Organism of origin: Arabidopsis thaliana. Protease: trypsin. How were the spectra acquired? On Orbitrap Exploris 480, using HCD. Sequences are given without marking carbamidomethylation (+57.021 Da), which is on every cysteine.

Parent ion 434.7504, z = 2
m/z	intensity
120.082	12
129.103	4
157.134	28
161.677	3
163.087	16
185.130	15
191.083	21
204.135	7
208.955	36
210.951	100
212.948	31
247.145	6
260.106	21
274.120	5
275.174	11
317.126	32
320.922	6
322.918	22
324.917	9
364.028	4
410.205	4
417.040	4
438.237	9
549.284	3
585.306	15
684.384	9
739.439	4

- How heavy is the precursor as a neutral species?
  867.486 Da [(m/z − 1.00728) × 2].

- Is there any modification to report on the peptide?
  None.

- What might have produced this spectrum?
  ALVFYAGK
Posterior probability: 99%

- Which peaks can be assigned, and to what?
  a2 at 157.134; b2 at 185.130; y5 at 585.306; imm. F at 120.082; y3 at 275.174; y4 at 438.237; y2 at 204.135; y1-H2O at 129.103

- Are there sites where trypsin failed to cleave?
  It has none.

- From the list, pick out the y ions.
  y2, y3, y4 and y5.

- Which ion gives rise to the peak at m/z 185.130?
  The peak at m/z 185.130 is the ion b2, which here means the first 2 residues (AL), charge 1+.